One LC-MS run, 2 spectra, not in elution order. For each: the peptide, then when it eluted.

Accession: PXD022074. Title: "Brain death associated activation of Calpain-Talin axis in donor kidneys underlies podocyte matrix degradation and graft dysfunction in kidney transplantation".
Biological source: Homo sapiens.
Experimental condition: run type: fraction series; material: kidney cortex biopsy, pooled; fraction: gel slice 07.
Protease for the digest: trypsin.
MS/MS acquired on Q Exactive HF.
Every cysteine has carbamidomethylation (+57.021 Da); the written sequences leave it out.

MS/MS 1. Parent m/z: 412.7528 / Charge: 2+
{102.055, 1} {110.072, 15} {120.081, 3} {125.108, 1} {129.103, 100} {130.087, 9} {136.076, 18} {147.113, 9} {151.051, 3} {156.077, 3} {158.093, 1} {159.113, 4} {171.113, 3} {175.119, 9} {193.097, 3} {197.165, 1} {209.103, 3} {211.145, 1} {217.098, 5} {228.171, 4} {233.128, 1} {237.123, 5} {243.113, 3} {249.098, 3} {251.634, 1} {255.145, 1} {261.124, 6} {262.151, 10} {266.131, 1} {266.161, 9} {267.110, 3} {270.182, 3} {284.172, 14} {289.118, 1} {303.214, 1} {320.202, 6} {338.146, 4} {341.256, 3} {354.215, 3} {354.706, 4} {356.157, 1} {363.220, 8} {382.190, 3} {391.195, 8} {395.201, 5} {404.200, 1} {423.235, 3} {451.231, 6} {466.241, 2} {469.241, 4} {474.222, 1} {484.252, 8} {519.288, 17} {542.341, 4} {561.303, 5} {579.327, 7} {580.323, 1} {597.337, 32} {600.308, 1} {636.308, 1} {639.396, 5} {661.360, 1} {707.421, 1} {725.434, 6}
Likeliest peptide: VKLAEHK
Chance of being right: 0.98
Other possibilities: none in contention
Interpreted peaks: imm(E) (102.055) | imm(H) (110.072) | y1-H2O (129.103) | y1-NH3 (130.087) | y1 (147.113) | b2-NH3 (211.145) | b2 (228.171) | y2-H2O (266.161) | y2 (284.172) | AEH internal (338.146) | b3 (341.256) | y6-H2O++ (354.215) | y6-NH3++ (354.706) | y6++ (363.220) | y3-H2O (395.201) | LAEH internal (451.231) | y4-H2O (466.241) | y4 (484.252) | y5-H2O (579.327) | y5 (597.337) | y6-H2O (707.421) | y6 (725.434)
Elution time: 19.1 minutes

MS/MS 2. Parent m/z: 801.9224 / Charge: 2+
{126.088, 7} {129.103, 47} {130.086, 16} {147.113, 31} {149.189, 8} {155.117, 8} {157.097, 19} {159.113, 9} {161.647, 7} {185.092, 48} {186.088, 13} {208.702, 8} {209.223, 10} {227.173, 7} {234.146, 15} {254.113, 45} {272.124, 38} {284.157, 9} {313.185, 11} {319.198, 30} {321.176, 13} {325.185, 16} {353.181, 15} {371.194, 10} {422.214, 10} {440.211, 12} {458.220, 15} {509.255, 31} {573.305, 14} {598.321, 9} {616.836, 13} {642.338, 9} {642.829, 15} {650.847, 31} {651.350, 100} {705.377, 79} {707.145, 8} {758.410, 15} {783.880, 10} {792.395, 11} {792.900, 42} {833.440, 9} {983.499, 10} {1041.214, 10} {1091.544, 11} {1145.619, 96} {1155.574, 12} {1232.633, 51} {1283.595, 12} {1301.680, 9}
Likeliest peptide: SPSVSPSKQPVSTSSK
Chance of being right: 0.99
Other possibilities: none in contention
Interpreted peaks: y1-H2O (129.103) | y1-NH3 (130.086) | y1 (147.113) | a2 (157.097) | b2 (185.092) | y2 (234.146) | b3-H2O (254.113) | b3 (272.124) | PSK internal (313.185) | y3 (321.176) | QPV internal (325.185) | b4-H2O (353.181) | b4 (371.194) | b5-H2O (440.211) | b5 (458.220) | y5 (509.255) | y11++ (573.305) | y12++ (616.836) | y7 (705.377) | y15++ (758.410) | precursor-H2O++ (792.900) | y8 (833.440) | y11 (1145.619) | y12 (1232.633)
Elution time: 23.5 minutes